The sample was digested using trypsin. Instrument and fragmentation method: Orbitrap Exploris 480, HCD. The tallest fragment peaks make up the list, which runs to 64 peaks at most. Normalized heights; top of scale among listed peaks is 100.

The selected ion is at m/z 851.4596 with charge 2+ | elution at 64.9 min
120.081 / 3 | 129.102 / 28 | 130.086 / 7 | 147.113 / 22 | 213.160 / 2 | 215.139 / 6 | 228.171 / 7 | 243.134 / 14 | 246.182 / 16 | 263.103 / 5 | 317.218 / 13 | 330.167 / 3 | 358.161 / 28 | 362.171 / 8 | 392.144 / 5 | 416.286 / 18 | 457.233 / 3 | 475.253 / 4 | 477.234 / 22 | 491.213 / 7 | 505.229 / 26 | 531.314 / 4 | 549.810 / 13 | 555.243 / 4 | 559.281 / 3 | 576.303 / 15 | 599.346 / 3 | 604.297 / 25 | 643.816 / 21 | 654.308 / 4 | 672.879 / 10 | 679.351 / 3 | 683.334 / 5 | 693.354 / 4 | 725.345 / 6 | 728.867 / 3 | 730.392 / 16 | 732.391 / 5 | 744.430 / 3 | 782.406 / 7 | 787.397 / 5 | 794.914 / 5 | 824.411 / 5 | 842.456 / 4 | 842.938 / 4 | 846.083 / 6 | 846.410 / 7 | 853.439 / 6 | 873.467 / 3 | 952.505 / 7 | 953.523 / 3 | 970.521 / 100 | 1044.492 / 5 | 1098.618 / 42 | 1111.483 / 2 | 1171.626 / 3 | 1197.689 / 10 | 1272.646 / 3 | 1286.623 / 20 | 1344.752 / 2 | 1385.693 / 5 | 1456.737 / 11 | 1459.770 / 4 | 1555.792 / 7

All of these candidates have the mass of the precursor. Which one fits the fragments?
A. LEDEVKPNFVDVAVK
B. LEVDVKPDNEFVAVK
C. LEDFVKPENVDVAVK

C fits best.

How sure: 0.99
Peak annotations:
  147.113 y1
  246.182 y2
  317.218 y3
  416.286 y4
  531.314 y5
  744.430 y7
  873.467 y8
  970.521 y9
  1098.618 y10
  549.810 y10 2+
  1197.689 y11
  599.346 y11 2+
  1344.752 y12
  672.879 y12 2+
  1459.770 y13
  730.392 y13 2+
  794.914 y14 2+
  243.134 b2
  358.161 b3
  505.229 b4
  604.297 b5
  732.391 b6
  1286.623 b11
  643.816 b11 2+
  1385.693 b12
  693.354 b12 2+
  1456.737 b13
  728.867 b13 2+
  1555.792 b14
  129.102 y1-H2O
  130.086 y1-NH3
  228.171 y2-H2O
  952.505 y9-H2O
  215.139 a2
  330.167 a3
  477.234 a4
  576.303 a5
  842.456 precursor-H2O 2+
  842.938 precursor-NH3 2+
  263.103 DF internal
  362.171 DFV internal
  392.144 EDF internal
  491.213 EDFV internal
  555.243 PENVD internal
  654.308 PENVDV internal
  120.081 F immonium